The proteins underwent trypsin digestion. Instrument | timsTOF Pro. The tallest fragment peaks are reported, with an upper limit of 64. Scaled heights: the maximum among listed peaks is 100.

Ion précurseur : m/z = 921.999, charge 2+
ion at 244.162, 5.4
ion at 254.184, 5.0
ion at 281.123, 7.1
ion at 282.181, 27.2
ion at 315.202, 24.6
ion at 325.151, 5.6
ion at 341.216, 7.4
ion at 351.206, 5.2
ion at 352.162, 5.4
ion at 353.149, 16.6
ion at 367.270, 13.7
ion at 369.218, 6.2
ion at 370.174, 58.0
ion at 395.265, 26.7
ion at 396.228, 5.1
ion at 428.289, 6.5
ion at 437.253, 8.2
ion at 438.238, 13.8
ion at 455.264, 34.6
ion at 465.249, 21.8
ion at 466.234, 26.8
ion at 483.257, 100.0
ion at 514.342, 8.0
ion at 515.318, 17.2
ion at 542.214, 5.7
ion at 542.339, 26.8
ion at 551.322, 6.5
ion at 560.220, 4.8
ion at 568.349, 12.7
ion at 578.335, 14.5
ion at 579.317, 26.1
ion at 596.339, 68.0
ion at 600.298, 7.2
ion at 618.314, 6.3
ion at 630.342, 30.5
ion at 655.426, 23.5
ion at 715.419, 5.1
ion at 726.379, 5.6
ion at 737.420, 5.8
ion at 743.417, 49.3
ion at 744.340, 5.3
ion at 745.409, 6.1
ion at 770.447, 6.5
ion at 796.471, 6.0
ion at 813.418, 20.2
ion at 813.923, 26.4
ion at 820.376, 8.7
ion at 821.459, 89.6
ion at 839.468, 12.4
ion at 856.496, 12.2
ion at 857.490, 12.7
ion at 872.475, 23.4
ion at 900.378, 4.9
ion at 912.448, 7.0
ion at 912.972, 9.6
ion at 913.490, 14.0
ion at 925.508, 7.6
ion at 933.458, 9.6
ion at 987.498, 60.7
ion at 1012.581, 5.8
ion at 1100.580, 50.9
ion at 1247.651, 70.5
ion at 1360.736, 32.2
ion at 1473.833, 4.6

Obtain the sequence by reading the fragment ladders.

Neutral mass 1841.983 Da (precursor m/z 921.999, 2+).

y ions: C-terminus first, starting mass water plus a proton (19.018):
y2 244.162: +225.144 = a gap consistent with K + P
y3 315.202: +71.040 = A
y4 428.289: +113.087 = L/I
y5 515.318: +87.029 = S
y6 630.342: +115.024 = D
y8 872.475: +242.133 = a gap consistent with E + L/I, or K + N
y9 987.498: +115.023 = D
y11 1247.651: +260.153 = a gap consistent with F + L/I
y12 1360.736: +113.085 = L/I
y13 1473.833: +113.097 = L/I
From the final y ion to the whole peptide (MH+): 369.16 = residues left unassigned

b-ion series, N-terminus onward, starting at 1.007 (a proton):
b(n) 370.174: +369.167 = residues left unassigned
b(n) 483.257: +113.083 = L/I
b(n) 596.339: +113.082 = L/I
b(n) 743.417: +147.078 = F
b(n) 856.496: +113.079 = L/I
b(n) 1100.580: +244.084 = a gap consistent with D + E, or M(+15.99) + P

From b 1100.580, y 872.475 and the neutral mass: 129.06 = E
From b 1100.580, y 630.342 and the neutral mass: 113.08 = L/I

From these steps alone: [gap 369.167]LLFLDELDSLA[gap 225.144]. Any L could be I.

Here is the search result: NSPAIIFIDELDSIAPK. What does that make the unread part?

Gap 369.167 -> NSPA (369.165)
Gap 225.144 -> PK (225.148)
Peptide mass: 1841.977 Da (calculated).

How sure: 0.99
Labelled peaks:
244.16 y2
315.20 y3
428.29 y4
515.32 y5
630.34 y6
872.48 y8
987.50 y9
1247.65 y11
1360.74 y12
1473.83 y13
737.42 y13 2+
821.46 y15 2+
370.17 b4
483.26 b5
596.34 b6
743.42 b7
856.50 b8
1100.58 b10
281.12 b3-H2O
352.16 b4-H2O
353.15 b4-NH3
465.25 b5-H2O
466.23 b5-NH3
578.34 b6-H2O
579.32 b6-NH3
726.38 b7-NH3
839.47 b8-NH3
455.26 a5
568.35 a6
715.42 a7
913.49 precursor-NH3 2+
282.18 int(PAI)
395.27 int(PAII)